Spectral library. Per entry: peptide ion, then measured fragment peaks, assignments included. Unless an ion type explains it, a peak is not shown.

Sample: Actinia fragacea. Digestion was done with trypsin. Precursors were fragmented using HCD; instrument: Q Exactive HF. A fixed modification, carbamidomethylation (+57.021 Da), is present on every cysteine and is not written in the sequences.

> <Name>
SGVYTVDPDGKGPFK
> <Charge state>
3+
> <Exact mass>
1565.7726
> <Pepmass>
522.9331
117.067 <8%> <a(2)>
120.081 <53%> <F immonium>
129.103 <60%> <y(1)-H2O>
130.087 <17%> <y(1)-NH3>
136.076 <100%> <Y immonium>
145.061 <13%> <b(2)>
147.113 <30%> <y(1)>
157.098 <8%> <internal-GV>
173.129 <40%> <internal-TV-CO>
185.093 <9%> <internal-DP-CO>
186.124 <6%> <internal-GK>
201.124 <23%> <internal-TV>
213.087 <9%> <internal-DP>
226.119 <6%> <b(3)-H2O>
235.145 <17%> <internal-VY-CO>
237.124 <22%> <internal-YT-CO>
244.130 <23%> <b(3)>
247.108 <16%> <internal-YT-H2O>
263.140 <9%> <internal-VY>
265.119 <24%> <internal-YT>
316.151 <12%> <internal-TVD>
423.230 <45%> <y(8) 2+>
448.257 <21%> <y(4)>
463.256 <26%> <internal-VYTV>
479.214 <6%> <internal-YTVD>
480.744 <10%> <y(9) 2+>
580.801 <7%> <y(11) 2+>
633.372 <21%> <y(6)>
662.334 <6%> <y(12) 2+>
748.400 <13%> <y(7)>
845.452 <66%> <y(8)>
960.477 <28%> <y(9)>
1059.548 <13%> <y(10)>
END
Match confidence: confident

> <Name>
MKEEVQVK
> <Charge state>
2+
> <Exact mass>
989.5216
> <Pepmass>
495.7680
101.071 <6%> <Q immonium>
102.055 <4%> <E immonium>
104.053 <12%> <M immonium>
129.102 <100%> <y(1)-H2O>
130.086 <15%> <y(1)-NH3>
147.112 <20%> <y(1)>
228.170 <5%> <y(2)-H2O>
246.181 <6%> <y(2)>
260.142 <5%> <b(2)>
300.637 <3%> <b(5)-NH3 2+>
358.159 <3%> <internal-EEV>
430.249 <10%> <y(7) 2+>
473.307 <3%> <y(4)>
600.266 <13%> <b(5)-NH3>
602.350 <8%> <y(5)>
713.378 <5%> <y(6)-H2O>
731.394 <27%> <y(6)>
859.486 <7%> <y(7)>
END
Match confidence: confident

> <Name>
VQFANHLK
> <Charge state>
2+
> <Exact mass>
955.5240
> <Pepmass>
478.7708
101.072 <10%> <Q immonium>
110.072 <26%> <H immonium>
120.081 <74%> <F immonium>
129.103 <100%> <y(1)-H2O>
130.087 <36%> <y(1)-NH3>
147.113 <63%> <y(1)>
211.108 <13%> <b(2)-NH3>
228.135 <26%> <b(2)>
260.197 <12%> <y(2)>
347.172 <7%> <internal-QFA>
420.725 <9%> <y(7)-NH3 2+>
429.213 <9%> <b(4)-NH3>
470.213 <9%> <internal-FANH>
582.334 <13%> <y(5)>
712.379 <6%> <y(6)-NH3>
729.401 <33%> <y(6)>
840.444 <9%> <y(7)-NH3>
END
Match confidence: fairly confident